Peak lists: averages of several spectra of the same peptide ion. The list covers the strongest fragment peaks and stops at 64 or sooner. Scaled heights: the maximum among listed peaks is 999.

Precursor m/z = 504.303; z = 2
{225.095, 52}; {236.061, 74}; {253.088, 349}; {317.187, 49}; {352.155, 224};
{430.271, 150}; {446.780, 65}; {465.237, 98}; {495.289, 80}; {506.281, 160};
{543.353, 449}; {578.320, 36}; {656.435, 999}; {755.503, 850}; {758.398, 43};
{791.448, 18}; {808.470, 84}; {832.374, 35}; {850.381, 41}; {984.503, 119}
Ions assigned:
y3+ 317.187
y4+ 430.271
y5+ 543.353
y6+ 656.435
y7+ 755.503
y8++ 446.780
b2+ 253.088
b3+ 352.155
b4+ 465.237
b5+ 578.320
a2+ 225.095
prec-H2O++ 495.289
Candidates, best first:
  DHVLLLAAR [0.99]
Mods: none
Molecular formula: C45H78N14O12
Matched intensity: 86%
Residues whose order the peaks leave open: A7-R9

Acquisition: The sample was prepared from Zea mays. How were the ions fragmented? By CID.